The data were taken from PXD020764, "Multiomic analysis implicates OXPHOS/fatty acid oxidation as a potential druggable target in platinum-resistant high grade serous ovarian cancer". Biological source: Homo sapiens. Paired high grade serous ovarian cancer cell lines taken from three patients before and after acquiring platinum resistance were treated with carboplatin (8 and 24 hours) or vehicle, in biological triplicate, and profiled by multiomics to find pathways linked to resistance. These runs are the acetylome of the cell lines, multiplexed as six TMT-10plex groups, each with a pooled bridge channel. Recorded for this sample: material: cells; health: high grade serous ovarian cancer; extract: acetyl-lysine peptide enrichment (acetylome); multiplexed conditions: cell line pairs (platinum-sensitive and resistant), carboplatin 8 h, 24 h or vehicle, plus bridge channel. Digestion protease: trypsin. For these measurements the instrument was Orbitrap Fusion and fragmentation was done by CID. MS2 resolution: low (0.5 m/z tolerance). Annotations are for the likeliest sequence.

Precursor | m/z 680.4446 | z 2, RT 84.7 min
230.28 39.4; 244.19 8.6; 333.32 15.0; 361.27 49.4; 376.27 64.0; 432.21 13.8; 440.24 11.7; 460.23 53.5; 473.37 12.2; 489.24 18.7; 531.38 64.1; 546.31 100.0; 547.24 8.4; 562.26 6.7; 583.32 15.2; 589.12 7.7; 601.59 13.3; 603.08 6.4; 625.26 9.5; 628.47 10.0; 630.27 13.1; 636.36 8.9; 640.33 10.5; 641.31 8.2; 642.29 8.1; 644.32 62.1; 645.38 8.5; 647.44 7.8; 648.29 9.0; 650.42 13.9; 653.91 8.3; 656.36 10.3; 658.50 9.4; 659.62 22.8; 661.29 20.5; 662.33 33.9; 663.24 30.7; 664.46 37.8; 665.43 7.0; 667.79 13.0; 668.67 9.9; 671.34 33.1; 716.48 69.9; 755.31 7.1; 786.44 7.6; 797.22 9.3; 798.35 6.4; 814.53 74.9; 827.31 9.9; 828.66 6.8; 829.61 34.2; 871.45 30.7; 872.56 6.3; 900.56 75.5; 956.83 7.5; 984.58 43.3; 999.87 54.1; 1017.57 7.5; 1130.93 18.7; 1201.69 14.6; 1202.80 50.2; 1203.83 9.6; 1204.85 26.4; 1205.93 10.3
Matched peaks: y(1) +K[TMT6plex] (376.27), y(2) +I (489.24), y(3) +G (546.31), y(4) +K[Acetyl] (716.48), y(5) +L (829.61), y(6) +A (900.56), y(7) +V (999.87), b(1) +[TMT6plex]-M (361.27), b(2) +V (460.23), b(3) +A (531.38), b(4) +L (644.32), b(5) +K[Acetyl] (814.53), b(6) +G (871.45), b(7) +I (984.58), a(1) (333.32), a(2) (432.21), a(5) (786.44), precursor-H2O 2+ (671.34), y(3) isotope (547.24), b(4) isotope (645.38), b(6) isotope (872.56)
Potential peptides: {"[TMT6plex]-MVALK[Acetyl]GIK[TMT6plex]": "99%"}
PTMs: a TMT 6/10/11-plex tag on the N-terminus, acetylation on K5 and a TMT 6/10/11-plex tag on K8; Calculated mass: 1358.8725 Da; Precursor mass error: +1.6 ppm; Backbone bonds with an ion: 7 of 7; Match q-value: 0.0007; Source protein: Histone-lysine N-methyltransferase 2D (KMT2D, O14686); Neutral mass: 1358.875 Da; Residues whose order the peaks leave open: none